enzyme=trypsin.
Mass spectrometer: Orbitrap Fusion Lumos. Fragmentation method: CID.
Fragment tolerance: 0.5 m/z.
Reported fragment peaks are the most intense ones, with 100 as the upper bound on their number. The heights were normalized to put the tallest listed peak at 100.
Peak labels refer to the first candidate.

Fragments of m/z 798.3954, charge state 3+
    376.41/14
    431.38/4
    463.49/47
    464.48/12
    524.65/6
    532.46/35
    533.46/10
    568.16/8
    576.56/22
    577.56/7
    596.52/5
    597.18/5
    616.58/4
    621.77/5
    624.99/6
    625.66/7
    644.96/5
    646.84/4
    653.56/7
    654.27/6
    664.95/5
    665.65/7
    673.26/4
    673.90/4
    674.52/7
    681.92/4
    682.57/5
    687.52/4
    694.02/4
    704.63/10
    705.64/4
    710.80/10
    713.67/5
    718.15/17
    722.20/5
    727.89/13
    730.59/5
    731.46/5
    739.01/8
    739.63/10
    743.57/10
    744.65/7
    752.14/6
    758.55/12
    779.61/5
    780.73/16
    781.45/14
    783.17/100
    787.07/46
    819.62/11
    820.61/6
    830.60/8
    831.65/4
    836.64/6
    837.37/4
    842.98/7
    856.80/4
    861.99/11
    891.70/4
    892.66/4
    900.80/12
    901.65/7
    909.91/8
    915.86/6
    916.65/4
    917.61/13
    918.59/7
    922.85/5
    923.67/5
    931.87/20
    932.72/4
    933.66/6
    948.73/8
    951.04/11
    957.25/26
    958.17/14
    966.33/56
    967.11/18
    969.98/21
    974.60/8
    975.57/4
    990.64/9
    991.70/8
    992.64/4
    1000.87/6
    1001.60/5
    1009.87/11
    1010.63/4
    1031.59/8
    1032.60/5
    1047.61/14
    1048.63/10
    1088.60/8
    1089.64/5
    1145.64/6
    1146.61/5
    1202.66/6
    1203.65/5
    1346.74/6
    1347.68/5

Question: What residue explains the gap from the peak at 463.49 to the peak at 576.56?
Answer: The match is leucine or isoleucine (L/I): gap 113.07, residue mass 113.08.

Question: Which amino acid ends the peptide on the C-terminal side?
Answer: It is lysine (K).

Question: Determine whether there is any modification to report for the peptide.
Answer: Yes. Modification(s): a TMT 6/10/11-plex tag on the N-terminus and a TMT 6/10/11-plex tag on K22.

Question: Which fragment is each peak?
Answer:
y1 376.41
y2 463.49
y3 576.56
y4 704.63
y5 819.62
y6 933.66
y7 990.64
y8 1047.61
y11²⁺ 624.99
y12²⁺ 653.56
y14²⁺ 710.80
y15²⁺ 739.01
y19²⁺ 931.87
b2 431.38
b3 532.46
b5 743.57
b6 830.60
b7 917.61
b8 974.60
b9 1031.59
b10 1088.60
b11 1145.64
b12 1202.66
b14 1346.74
b20²⁺ 966.33
b21²⁺ 1009.87
y4-NH3 687.52
b20-H2O²⁺ 957.25
y2 iso1 464.48
b3 iso1 533.46
y3 iso1 577.56
y4 iso1 705.64
y5 iso1 820.61
b6 iso1 831.65
b7 iso1 918.59
b8 iso1 975.57
b9 iso1 1032.60
y8 iso1 1048.63
b10 iso1 1089.64
b11 iso1 1146.61
b12 iso1 1203.65
b14 iso1 1347.68

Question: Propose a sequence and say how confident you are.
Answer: [TMT6plex]-NSTPNSSGGGGGGSGGNDQLSK[TMT6plex] (almost certain)

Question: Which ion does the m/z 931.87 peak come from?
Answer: You are looking at y19²⁺ at m/z 931.87, which corresponds to the last 19 residues (PNSSGGGGGGSGGNDQLSK), charge 2+.

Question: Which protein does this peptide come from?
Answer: RNA-binding motif, single-stranded-interacting protein 2 (Rbms2, Q8VC70), residues 36 to 57.

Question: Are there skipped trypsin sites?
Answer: No.